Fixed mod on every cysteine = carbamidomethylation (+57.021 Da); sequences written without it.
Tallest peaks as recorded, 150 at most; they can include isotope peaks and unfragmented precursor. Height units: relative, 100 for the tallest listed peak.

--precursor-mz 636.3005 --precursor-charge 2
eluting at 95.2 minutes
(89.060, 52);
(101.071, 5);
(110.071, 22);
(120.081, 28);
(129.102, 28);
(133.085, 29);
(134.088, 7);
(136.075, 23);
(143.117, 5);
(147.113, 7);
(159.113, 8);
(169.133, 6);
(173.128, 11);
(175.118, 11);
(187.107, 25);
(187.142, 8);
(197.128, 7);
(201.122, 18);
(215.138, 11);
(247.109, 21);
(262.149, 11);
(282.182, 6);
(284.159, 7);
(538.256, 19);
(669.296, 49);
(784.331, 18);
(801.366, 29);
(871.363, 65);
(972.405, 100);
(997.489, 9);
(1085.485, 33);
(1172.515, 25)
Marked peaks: 175.118 is y1 +R | 262.149 is y2 +S | 538.256 is y4 +FE | 669.296 is y5 +M | 784.331 is y6 +D | 871.363 is y7 +S | 972.405 is y8 +T | 1085.485 is y9 +I | 1172.515 is y10 +S | 187.107 is b2 +VS | 282.182 is b3-H2O | 159.113 is a2 | 173.128 is int(SI-CO) | 187.142 is int(IT-CO) | 197.128 is int(IT-H2O) | 201.122 is int(SI) | 215.138 is int(IT) | 120.081 is imm F
Rank 1: VSITSDMFESR (prob. 99%)
Elemental formula: C53H86N14O20S; Calculated monoisotopic mass: 1270.5864 Da; Bond coverage: 9 of 10; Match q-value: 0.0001; Protein match: glycine hydroxymethyltransferase (PBANKA_1450200, A0A509B1C2); Residues: 141-151; Taxon: Plasmodium berghei; Precursor neutral mass: 1270.586 Da; Stretches of unproven order: F8-E9

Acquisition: Protein cleavage by trypsin. The instrument was Q Exactive Plus.